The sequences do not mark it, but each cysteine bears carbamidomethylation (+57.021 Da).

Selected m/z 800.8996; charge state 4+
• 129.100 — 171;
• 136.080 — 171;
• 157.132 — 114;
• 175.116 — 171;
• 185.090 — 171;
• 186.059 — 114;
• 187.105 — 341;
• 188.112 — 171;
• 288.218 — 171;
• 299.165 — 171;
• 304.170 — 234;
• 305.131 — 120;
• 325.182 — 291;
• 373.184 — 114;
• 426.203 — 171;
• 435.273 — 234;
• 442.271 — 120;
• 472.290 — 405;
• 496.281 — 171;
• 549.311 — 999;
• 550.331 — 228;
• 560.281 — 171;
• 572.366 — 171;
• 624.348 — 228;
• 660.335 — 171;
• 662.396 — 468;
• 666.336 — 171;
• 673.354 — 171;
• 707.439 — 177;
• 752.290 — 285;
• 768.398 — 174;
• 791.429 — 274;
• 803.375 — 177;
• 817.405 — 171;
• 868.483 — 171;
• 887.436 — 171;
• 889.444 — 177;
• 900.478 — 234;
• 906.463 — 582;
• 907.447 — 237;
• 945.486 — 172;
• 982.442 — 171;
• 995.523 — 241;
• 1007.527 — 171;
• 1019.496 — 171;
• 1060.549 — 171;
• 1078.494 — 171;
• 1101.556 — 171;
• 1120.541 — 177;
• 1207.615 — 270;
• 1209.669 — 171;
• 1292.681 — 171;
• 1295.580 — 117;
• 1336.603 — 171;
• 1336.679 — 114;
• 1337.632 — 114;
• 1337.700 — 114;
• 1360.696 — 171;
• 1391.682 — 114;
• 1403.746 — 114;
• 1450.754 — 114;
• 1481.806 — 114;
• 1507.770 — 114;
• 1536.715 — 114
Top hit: DVDEAYM(ox)NKVELEAKLESLTDEINFLR (confidence 0.90)
Chemical formula: C139H222N34O50S
Share of listed intensity explained: 32%
Bonds covered: 9 of 26
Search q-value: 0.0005
What each peak is:
• 129.100 — 171 <?>;
• 136.080 — 171 <?>;
• 157.132 — 114 <?>;
• 175.116 — 171 <y1>;
• 185.090 — 171 <?>;
• 186.059 — 114 <?>;
• 187.105 — 341 <a2>;
• 188.112 — 171 <?>;
• 288.218 — 171 <?>;
• 299.165 — 171 <?>;
• 304.170 — 234 <?>;
• 305.131 — 120 <?>;
• 325.182 — 291 <?>;
• 373.184 — 114 <?>;
• 426.203 — 171 <?>;
• 435.273 — 234 <y3>;
• 442.271 — 120 <?>;
• 472.290 — 405 <?>;
• 496.281 — 171 <?>;
• 549.311 — 999 <y4>;
• 550.331 — 228 <?>;
• 560.281 — 171 <?>;
• 572.366 — 171 <?>;
• 624.348 — 228 <?>;
• 660.335 — 171 <y11-NH3++>;
• 662.396 — 468 <y5>;
• 666.336 — 171 <?>;
• 673.354 — 171 <?>;
• 707.439 — 177 <?>;
• 752.290 — 285 <?>;
• 768.398 — 174 <?>;
• 791.429 — 274 <y6>;
• 803.375 — 177 <b14-H2O++>;
• 817.405 — 171 <?>;
• 868.483 — 171 <?>;
• 887.436 — 171 <?>;
• 889.444 — 177 <y7-NH3>;
• 900.478 — 234 <?>;
• 906.463 — 582 <y7>;
• 907.447 — 237 <?>;
• 945.486 — 172 <?>;
• 982.442 — 171 <?>;
• 995.523 — 241 <?>;
• 1007.527 — 171 <y8>;
• 1019.496 — 171 <?>;
• 1060.549 — 171 <?>;
• 1078.494 — 171 <?>;
• 1101.556 — 171 <?>;
• 1120.541 — 177 <?>;
• 1207.615 — 270 <y10>;
• 1209.669 — 171 <?>;
• 1292.681 — 171 <?>;
• 1295.580 — 117 <?>;
• 1336.603 — 171 <?>;
• 1336.679 — 114 <y11>;
• 1337.632 — 114 <?>;
• 1337.700 — 114 <?>;
• 1360.696 — 171 <?>;
• 1391.682 — 114 <?>;
• 1403.746 — 114 <?>;
• 1450.754 — 114 <?>;
• 1481.806 — 114 <?>;
• 1507.770 — 114 <?>;
• 1536.715 — 114 <?>

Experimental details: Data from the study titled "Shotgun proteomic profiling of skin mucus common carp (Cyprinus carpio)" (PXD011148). Organism: Cyprinus carpio. Conditions of this sample: material: skin mucus; treatment: Ichthyophthirius multifiliis exposure by cohabitation; time: 1 day post-exposure; group: exposed 1 day. Proteins were cut into peptides with trypsin. Instrument used: TripleTOF 5600.